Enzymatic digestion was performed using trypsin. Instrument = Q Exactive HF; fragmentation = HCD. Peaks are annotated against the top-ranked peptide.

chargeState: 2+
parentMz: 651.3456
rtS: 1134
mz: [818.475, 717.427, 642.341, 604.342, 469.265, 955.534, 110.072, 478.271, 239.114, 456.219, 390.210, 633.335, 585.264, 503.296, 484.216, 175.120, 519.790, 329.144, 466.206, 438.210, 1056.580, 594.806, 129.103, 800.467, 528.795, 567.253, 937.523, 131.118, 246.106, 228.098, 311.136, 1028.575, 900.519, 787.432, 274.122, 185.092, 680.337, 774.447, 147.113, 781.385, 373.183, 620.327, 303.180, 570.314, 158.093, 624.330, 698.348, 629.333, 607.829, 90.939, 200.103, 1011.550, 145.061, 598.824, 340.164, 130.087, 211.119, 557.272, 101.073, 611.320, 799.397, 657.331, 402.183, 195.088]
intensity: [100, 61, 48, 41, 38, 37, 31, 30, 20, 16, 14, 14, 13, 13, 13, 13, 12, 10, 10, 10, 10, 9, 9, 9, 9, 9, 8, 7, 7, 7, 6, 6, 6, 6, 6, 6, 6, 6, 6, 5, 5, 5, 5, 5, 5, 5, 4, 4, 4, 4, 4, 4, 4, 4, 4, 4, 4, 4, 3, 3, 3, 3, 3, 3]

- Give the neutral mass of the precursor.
  The value is 1300.677 Da, the product of (m/z − 1.00728) and 2.

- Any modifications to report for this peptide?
  None.

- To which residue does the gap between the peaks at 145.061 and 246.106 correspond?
  The separation is 101.045, consistent with threonine (T) at residue mass 101.048.

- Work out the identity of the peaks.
  * 110.072 = immonium H
* 145.061 = b(2)
* 158.093 = y(1)-NH3
* 175.120 = y(1)
* 211.119 = internal TH-CO
* 228.098 = b(3)-H2O
* 239.114 = internal TH
* 246.106 = b(3)
* 303.180 = y(3)
* 329.144 = b(4)-H2O
* 340.164 = internal TTH
* 373.183 = y(4)-NH3
* 390.210 = y(4)
* 456.219 = a(5)
* 466.206 = b(5)-H2O
* 469.265 = y(9)-H2O^2
* 478.271 = y(9)^2
* 484.216 = b(5)
* 503.296 = y(5)
* 519.790 = y(10)-H2O^2
* 528.795 = y(10)^2
* 557.272 = a(6)
* 567.253 = b(6)-H2O
* 570.314 = y(11)-H2O^2
* 585.264 = b(6)
* 598.824 = y(12)-H2O^2
* 604.342 = y(6)
* 607.829 = y(12)^2
* 642.341 = precursor-H2O^2
* 680.337 = b(7)-H2O
* 698.348 = b(7)
* 717.427 = y(7)
* 781.385 = b(8)-H2O
* 799.397 = b(8)
* 800.467 = y(8)-H2O
* 818.475 = y(8)
* 937.523 = y(9)-H2O
* 955.534 = y(9)
* 1056.580 = y(10)

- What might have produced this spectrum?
  1) SGTTHTLTISGAR (near certain)

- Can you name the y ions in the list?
  y1, y3, y4, y5, y6, y7, y8, y9, y10 and y12.

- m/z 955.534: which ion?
  m/z 955.534 is identified as y(9), representing the last 9 residues (HTLTISGAR), charge 1+.